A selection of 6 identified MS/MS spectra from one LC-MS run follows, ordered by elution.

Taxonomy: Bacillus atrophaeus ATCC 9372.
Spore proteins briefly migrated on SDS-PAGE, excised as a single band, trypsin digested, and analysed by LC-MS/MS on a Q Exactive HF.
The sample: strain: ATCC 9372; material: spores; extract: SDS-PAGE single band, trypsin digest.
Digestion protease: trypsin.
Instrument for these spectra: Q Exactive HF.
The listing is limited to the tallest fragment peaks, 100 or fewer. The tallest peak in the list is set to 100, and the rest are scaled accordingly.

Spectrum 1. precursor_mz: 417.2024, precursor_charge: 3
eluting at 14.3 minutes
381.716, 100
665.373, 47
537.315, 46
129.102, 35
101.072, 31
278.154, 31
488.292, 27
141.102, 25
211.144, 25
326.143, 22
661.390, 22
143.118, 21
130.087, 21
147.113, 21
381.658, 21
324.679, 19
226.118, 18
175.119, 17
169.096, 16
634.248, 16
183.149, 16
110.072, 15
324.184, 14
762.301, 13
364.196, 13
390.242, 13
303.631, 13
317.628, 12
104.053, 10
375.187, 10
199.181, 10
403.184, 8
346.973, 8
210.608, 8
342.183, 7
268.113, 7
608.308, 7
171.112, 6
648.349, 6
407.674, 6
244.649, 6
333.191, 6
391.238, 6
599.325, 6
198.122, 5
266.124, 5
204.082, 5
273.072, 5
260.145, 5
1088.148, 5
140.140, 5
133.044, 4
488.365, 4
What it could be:
- AGHHC(cam)AQPLMK (secure)
Fragment assignments:
147.113  y1 +K
278.154  y2 +M
391.238  y3 +L
488.292  y4 +P
244.649  y4²⁺
266.124  b3 +AGH
403.184  b4 +H
634.248  b6 +C(cam)A
317.628  b6²⁺
762.301  b7 +Q
381.658  b7²⁺
129.102  y1-H2O
130.087  y1-NH3
260.145  y2-H2O
599.325  y5-NH3
101.072  a2
375.187  a4
342.183  internal PLM
104.053  Imm-M
110.072  Imm-H
133.044  Imm-C(cam)

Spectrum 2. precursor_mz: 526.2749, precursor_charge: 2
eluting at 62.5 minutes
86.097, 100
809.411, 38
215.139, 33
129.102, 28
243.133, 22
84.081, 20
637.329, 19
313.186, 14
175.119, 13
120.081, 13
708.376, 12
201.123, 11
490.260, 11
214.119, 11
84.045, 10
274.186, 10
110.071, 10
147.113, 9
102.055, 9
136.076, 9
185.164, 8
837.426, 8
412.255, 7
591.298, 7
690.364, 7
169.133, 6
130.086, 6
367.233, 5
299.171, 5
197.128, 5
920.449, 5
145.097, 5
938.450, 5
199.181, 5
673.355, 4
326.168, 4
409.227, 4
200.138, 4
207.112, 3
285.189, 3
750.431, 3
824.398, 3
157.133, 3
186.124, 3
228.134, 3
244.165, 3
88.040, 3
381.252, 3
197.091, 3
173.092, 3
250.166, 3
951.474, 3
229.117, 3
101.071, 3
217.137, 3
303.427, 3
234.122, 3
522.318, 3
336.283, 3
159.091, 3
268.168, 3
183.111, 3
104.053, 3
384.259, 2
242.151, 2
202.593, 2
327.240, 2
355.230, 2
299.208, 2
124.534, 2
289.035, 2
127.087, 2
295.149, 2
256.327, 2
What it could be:
- LETAFSEVR (secure)
Fragment assignments:
175.119  y1 +R
274.186  y2 +V
490.260  y4 +SE
637.329  y5 +F
809.411  y7 +TA
938.450  y8 +E
243.133  b2 +LE
920.449  y8-H2O
326.168  b3-H2O
215.139  a2
145.097  internal TA-CO
173.092  internal TA
201.123  internal EV-CO
229.117  internal EV
84.045  Imm-E-H2O
86.097  Imm-L/I
102.055  Imm-E
120.081  Imm-F

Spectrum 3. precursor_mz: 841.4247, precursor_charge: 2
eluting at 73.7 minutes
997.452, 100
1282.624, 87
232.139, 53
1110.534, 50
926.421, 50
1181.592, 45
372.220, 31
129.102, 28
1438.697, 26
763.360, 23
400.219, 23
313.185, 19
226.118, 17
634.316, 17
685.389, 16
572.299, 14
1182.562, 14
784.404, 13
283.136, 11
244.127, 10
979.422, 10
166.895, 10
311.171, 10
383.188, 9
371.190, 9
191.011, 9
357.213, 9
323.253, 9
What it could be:
- DKGVTAIAYETVSDGR (secure)
Fragment assignments:
232.139  y2 +GR
634.316  y6
763.360  y7 +E
926.421  y8 +Y
997.452  y9 +A
1110.534  y10 +I
1181.592  y11 +A
1282.624  y12 +T
1438.697  y14 +GV
244.127  b2 +DK
400.219  b4 +GV
572.299  b6 +TA
685.389  b7 +I
226.118  b2-H2O
283.136  b3-H2O
383.188  b4-NH3
372.220  a4
357.213  internal TAIA

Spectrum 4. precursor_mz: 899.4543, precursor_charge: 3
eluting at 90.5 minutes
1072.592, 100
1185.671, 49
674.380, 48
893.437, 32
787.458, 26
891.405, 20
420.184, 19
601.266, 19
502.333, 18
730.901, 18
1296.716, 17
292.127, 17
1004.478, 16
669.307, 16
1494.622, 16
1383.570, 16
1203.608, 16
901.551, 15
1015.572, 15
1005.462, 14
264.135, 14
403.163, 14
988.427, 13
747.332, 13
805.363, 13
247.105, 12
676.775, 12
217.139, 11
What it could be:
- QYQAKEEQSSGFQLGDLIGDKLNK (probable)
Fragment assignments:
502.333  y4
674.380  y6 +GD
787.458  y7 +I
1015.572  y9 +DL
1072.592  y10 +G
1185.671  y11 +L
730.901  y13²⁺ +FQ
292.127  b2 +QY
420.184  b3 +Q
1005.462  b8
1296.716  y12-NH3
403.163  b3-NH3
988.427  b8-NH3
1494.622  b13-NH3
747.332  b13-H2O²⁺
264.135  a2
893.437  parent-H2O³⁺

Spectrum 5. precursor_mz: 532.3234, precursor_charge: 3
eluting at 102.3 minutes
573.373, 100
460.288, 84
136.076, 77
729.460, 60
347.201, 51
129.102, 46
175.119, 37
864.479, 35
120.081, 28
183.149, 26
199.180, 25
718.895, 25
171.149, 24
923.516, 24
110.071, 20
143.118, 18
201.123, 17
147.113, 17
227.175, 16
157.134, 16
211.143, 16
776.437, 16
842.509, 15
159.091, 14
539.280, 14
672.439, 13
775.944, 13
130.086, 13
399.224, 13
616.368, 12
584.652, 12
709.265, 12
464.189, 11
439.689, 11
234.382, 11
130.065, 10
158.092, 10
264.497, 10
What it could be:
- LKELPDGLGVLITAR (probable)
Fragment assignments:
175.119  y1 +R
347.201  y3 +TA
460.288  y4 +I
573.373  y5 +L
672.439  y6 +V
729.460  y7 +G
923.516  b9
158.092  y1-NH3
616.368  b12-NH3²⁺
183.149  internal LP-CO
199.180  internal LI-CO
211.143  internal LP
227.175  internal LI
539.280  internal PDGLGV

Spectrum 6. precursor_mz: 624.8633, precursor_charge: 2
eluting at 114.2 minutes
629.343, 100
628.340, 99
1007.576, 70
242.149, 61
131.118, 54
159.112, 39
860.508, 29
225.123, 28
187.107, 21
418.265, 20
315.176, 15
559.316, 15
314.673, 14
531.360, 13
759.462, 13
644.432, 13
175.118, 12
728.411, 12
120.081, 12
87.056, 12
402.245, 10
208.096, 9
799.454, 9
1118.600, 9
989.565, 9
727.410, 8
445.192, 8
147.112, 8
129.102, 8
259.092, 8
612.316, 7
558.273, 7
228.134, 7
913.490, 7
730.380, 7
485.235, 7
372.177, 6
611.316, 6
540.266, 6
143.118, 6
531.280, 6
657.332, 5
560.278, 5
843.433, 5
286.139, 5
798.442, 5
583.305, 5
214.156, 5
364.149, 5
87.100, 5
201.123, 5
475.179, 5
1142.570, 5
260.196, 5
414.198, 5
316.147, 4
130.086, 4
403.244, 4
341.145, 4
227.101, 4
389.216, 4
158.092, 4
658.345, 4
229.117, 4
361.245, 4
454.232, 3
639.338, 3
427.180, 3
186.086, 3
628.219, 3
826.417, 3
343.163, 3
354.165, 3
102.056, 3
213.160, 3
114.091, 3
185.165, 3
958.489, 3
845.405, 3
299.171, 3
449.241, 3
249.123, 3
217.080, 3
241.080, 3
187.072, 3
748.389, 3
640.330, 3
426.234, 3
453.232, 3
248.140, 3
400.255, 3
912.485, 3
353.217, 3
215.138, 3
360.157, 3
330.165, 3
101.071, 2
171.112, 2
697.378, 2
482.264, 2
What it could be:
- LQFTDILGTIK (secure)
Fragment assignments:
147.112  y1 +K
260.196  y2 +I
361.245  y3 +T
418.265  y4 +G
644.432  y6 +IL
759.462  y7 +D
860.508  y8 +T
1007.576  y9 +F
242.149  b2 +LQ
389.216  b3 +F
129.102  y1-H2O
130.086  y1-NH3
400.255  y4-H2O
989.565  y9-H2O
1118.600  y10-NH3
559.316  y10-H2O²⁺
225.123  b2-NH3
214.156  a2
330.165  internal TDI
364.149  internal FTD
101.071  Imm-Q
120.081  Imm-F
Probably co-isolated: SVEELVADLNAVPENIR/3 at m/z 623.33, with y1 175.118, b2 187.107, b3 316.147, y3 402.245, b4 445.192, b5 558.273, y5 628.340, y6 727.410, y7 798.442, y8 912.485